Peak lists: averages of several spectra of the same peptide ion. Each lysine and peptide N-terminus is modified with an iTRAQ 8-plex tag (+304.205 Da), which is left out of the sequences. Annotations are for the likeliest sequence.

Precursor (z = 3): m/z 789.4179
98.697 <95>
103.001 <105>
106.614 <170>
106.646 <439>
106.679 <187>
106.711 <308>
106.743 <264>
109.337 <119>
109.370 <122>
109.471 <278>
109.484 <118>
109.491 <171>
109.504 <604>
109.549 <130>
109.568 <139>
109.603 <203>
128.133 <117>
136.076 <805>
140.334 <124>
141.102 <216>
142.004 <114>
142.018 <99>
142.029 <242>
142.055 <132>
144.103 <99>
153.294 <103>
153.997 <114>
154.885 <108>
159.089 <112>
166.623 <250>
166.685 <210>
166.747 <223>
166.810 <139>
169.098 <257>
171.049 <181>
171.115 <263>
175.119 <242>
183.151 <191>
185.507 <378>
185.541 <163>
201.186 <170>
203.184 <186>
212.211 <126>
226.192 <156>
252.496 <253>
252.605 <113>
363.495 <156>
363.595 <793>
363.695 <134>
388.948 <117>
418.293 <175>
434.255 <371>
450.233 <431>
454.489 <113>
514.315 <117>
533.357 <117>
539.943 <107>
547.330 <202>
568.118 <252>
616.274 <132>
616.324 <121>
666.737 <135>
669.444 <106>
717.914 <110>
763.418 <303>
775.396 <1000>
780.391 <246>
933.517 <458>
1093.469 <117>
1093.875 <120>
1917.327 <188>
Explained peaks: 136.076 imm. Y; 175.119 y1; 434.255 b1; 450.233 y4; 547.330 b2; 763.418 b4; 775.396 y7; 933.517 b6
ID: Q(deam)ISELGIYPAVDPLDSTSR
Chance of being right: 0.90
Mods: deamidation on Q1 | Chemical formula: C97[13C]7H168N25[15N]O36 | Cleavages seen: 7 of 18 | Order taken from the database: S3-E4, L5-G6, I7-D12, P13-D15, S16-S18

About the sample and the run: Organism of origin: Arabidopsis thaliana. Fragmentation used: HCD.